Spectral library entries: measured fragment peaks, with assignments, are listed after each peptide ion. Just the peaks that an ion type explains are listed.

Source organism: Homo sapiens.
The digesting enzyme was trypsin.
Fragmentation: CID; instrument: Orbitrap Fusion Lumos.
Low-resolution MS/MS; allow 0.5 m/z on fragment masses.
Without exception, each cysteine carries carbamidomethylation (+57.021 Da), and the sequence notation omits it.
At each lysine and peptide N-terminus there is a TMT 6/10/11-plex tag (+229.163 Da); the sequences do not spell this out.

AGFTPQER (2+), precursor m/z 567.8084
(175.1 13.7) y1|(273.2 9.3) a1|(301.2 25.4) b1|(358.2 10.4) b2|(477.3 10.6) a3|(505.3 28.6) b3|(512.2 19.2) y4-NH3|(529.3 19.8) y4|
(559.0 93.0) parent-H2O 2+|(578.4 9.0) a4|(606.3 100.0) b4|(607.3 6.3) b4 M+1|(630.4 17.8) y5|(777.5 16.0) y6|(831.4 32.2) b6|(834.5 57.3) y7|
(932.5 11.6) a7|(960.5 69.5) b7
Reliability: 99%

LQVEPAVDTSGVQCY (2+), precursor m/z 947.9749
(342.0 8.0) y2|(452.2 11.8) y3-H2O|(470.2 26.1) y3|(471.3 9.6) b2|(570.4 17.9) b3|(626.3 8.2) y5|(699.4 100.0) b4|(713.3 27.5) y6|
(814.3 16.0) y7|(867.5 12.7) b6|(929.4 77.6) y8|(930.3 30.7) y8 M+1|(939.0 17.1) parent-H2O 2+|(966.5 98.0) b7|(967.5 8.3) b7 M+1|(1081.6 20.3) b8|
(1182.6 28.0) b9|(1196.5 79.5) y11|(1269.7 29.7) b10|(1325.5 17.3) y12|(1425.7 81.4) b12|(1426.7 10.1) b12 M+1|(1553.8 28.6) b13
Reliability: 99%